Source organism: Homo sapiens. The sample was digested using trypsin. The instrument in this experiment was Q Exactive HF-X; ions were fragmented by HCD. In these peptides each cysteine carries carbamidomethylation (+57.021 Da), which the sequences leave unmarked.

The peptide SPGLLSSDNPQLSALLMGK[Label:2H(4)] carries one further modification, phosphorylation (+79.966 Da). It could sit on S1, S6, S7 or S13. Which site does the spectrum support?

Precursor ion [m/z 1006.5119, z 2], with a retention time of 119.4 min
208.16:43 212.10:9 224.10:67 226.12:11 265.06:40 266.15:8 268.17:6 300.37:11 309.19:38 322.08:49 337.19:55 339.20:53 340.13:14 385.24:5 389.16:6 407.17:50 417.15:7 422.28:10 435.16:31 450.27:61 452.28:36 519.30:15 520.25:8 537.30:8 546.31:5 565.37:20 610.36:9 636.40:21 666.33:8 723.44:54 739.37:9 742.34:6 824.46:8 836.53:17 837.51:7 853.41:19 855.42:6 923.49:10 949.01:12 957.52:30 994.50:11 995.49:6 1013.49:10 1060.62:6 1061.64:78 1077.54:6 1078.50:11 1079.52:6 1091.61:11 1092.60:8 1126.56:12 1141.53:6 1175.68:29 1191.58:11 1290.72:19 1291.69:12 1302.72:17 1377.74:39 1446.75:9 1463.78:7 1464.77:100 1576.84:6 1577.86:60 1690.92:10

The position is S1, as in S[Phospho]PGLLSSDNPQLSALLMGK[Label:2H(4)]. The assignment to S1 agrees with b3 at 322.08, y14 at 1464.77 and y15 at 1577.86, while the assignment to S6 does not. The evidence from b3 at 322.08, y14 at 1464.77 and y15 at 1577.86 fits S1 and not S7. Putting the modification on S1 matches y10 at 1061.64, y14 at 1464.77 and y15 at 1577.86; putting it on S13 does not.

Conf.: high, 99%
Annotated peaks:
208.16 y2
212.10 NP internal
224.10 b3-H3PO4
226.12 PQ internal
265.06 b2
268.17 PGL internal
322.08 b3
337.19 b4-H3PO4
339.20 y3
385.24 LSAL internal
407.17 a4
417.15 b4-H2O
435.16 b4
450.27 b5-H3PO4
452.28 y4
537.30 b6-H3PO4
565.37 y5
610.36 PQLSAL internal
636.40 y6
723.44 y7
739.37 b8-H3PO4
836.53 y8
853.41 b9-H3PO4
957.52 precursor-H3PO4++
1061.64 y10
1175.68 y11
1290.72 y12
1377.74 y13
1446.75 y14-H2O
1464.77 y14
1577.86 y15
1690.92 y16